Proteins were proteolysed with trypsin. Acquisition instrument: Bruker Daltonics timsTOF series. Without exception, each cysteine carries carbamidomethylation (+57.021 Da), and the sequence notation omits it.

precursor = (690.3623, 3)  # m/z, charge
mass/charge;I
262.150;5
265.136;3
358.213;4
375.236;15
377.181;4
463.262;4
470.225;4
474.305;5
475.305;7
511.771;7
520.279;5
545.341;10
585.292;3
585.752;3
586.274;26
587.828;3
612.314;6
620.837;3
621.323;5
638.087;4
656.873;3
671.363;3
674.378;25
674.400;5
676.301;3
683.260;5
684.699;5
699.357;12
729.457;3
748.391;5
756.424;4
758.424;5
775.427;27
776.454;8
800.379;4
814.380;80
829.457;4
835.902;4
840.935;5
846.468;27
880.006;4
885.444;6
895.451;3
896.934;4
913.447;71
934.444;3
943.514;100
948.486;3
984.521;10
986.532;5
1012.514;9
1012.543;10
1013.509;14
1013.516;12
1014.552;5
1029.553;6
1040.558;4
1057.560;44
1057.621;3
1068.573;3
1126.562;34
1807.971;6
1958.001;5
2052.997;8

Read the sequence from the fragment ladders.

The precursor ion (m/z 690.3623, charge 3+) has a neutral mass of 2068.065 Da.

y series from the C-terminal end, starting value H2O + H+ (19.018):
y2 262.150: +243.132 = a gap, perhaps D + K, or R + S
y3 375.236: +113.086 = L/I
y4 474.305: +99.069 = V
y5 545.341: +71.036 = A
y6 674.378: +129.037 = E
y7 775.427: +101.049 = T
y8 846.468: +71.041 = A
y9 943.514: +97.046 = P
y10 1057.560: +114.046 = N
The whole peptide (MH+) lies 1011.51 above the last y ion, matching a gap that this step does not resolve

b ions, from the N-terminus, starting at a proton (1.007):
b(n) 586.274: +585.267 = a gap that this step does not resolve
b(n) 699.357: +113.083 = L/I
b(n) 814.380: +115.023 = D
b(n) 913.447: +99.067 = V
b(n) 1012.514: +99.067 = V
b(n) 1126.562: +114.048 = N

Sequence with mass gaps: [585.267]LDVVNPATEAVL[243.132]. Any L could be I.

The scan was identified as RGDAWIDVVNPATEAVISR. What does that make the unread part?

585.267 = RGDAW (calculated 585.266)
243.132 = SR (calculated 243.133)
Whole peptide: calculated 2068.070 Da, measured 2068.065.

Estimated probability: 99%
Annotation: 262.150 is y_2 +SR, 375.236 is y_3 +I, 474.305 is y_4 +V, 545.341 is y_5 +A, 674.378 is y_6 +E, 775.427 is y_7 +T, 846.468 is y_8 +A, 943.514 is y_9 +P, 1057.560 is y_10 +N, 586.274 is b_5, 699.357 is b_6 +I, 814.380 is b_7 +D, 913.447 is b_8 +V, 1012.514 is b_9 +V, 1126.562 is b_10 +N, 612.314 is b_11++ +P, 358.213 is y_3-NH3, 829.457 is y_8-NH3, 463.262 is y_9-H2O++, 520.279 is y_10-H2O++, 948.486 is y_18-NH3++, 895.451 is b_8-H2O, 671.363 is a_6, 984.521 is a_9, 684.699 is precursor-NH3+++, 470.225 is int PATEA